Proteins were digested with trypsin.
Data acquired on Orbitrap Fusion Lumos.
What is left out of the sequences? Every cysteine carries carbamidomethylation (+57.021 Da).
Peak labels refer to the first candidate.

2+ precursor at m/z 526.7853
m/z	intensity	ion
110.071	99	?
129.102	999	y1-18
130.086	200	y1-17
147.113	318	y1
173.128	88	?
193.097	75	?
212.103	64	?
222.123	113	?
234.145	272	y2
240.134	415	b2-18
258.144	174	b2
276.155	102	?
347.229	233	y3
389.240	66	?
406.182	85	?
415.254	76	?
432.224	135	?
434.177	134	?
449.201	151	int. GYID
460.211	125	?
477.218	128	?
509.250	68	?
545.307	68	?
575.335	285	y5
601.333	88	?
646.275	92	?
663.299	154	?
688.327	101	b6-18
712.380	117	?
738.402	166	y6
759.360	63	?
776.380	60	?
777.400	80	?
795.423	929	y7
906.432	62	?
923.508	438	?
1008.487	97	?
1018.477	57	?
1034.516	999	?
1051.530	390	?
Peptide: EKGYIDLSK - 99%
Intensity explained: 51%
Measured neutral mass: 1051.556 Da
Residues the ladder does not order: E1-K2, I5-D6